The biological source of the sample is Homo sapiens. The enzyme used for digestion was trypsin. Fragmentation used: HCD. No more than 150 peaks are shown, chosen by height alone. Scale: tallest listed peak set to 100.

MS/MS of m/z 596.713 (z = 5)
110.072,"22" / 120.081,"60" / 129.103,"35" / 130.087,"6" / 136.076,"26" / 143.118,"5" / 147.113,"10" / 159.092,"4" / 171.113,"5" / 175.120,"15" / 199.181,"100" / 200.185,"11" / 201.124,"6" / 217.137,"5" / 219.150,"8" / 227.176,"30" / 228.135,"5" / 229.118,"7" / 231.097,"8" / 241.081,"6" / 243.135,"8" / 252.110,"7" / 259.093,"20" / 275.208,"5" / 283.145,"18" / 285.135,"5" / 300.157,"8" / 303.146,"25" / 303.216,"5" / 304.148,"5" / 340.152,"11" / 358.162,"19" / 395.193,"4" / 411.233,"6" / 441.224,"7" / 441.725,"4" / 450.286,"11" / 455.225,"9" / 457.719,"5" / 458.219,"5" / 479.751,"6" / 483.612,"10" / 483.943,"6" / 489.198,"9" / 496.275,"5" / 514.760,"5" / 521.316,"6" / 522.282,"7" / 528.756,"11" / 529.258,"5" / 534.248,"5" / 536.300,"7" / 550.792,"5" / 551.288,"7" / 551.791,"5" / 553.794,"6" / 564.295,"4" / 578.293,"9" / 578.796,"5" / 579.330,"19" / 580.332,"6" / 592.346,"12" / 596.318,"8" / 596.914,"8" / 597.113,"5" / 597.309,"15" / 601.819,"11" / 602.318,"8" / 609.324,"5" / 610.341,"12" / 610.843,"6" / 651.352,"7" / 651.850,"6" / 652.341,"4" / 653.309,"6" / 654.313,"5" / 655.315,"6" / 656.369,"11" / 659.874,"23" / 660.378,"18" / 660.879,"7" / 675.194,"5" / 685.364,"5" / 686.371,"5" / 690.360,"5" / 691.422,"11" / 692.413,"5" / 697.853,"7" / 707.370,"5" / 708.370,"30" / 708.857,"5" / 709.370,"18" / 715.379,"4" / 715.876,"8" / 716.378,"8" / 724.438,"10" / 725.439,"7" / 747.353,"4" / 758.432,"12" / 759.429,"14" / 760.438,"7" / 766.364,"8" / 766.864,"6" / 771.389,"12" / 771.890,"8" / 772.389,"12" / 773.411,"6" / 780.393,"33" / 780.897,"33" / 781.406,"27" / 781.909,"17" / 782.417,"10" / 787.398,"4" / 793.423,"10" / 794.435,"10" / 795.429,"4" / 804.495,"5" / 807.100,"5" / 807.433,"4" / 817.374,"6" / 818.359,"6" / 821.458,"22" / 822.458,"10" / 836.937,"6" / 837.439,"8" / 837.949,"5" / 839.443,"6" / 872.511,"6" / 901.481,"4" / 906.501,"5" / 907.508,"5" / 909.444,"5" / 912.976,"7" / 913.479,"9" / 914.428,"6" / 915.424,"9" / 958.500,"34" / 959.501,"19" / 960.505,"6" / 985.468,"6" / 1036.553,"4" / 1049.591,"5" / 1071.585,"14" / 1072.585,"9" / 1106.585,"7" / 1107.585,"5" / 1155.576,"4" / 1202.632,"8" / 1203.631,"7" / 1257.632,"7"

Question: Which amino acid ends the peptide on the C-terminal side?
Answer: Arginine (R)

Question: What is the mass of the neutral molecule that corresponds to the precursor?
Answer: The neutral mass is 2978.529 Da, from (m/z − 1.00728) × 5.

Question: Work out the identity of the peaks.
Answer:
- 120.081: immonium F
- 708.370: y5+
- 136.076: immonium Y
- 821.458: y6+
- 110.072: immonium H
- 579.330: y4+
- 283.145: a2+
- 709.370: y5+ 13C
- 175.120: y1+
- 610.341: y10++
- 601.819: y10-NH3++
- 528.756: b8++
- 450.286: y3+
- 822.458: y6+ 13C
- 483.612: y12+++
- 913.479: y15++ 13C
- 455.225: b7++
- 578.293: b9++
- 300.157: internal LDA
- 766.364: b12++
- 602.318: y10-NH3++ 13C
- 1202.632: y10-NH3+
- 912.976: y15++
- 1106.585: y9+
- 1203.631: y10-NH3+ 13C
- 411.233: y6++
- 773.411: y13-H2O++
- 610.843: y10++ 13C
- 766.864: b12++ 13C
- 580.332: y4+ 13C
- 483.943: y12+++ 13C
- 553.794: y9++
- 839.443: y14++
- 690.360: y5-H2O+
- 909.444: b7+
- 1107.585: y9+ 13C
- 708.857: b11++
- 529.258: b8++ 13C
- 303.216: y2+
- 578.796: b9++ 13C
- 1155.576: b9+

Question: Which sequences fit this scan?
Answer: FYNHPLHFVFNDTKLDAVLEEFKR (secure, 99%)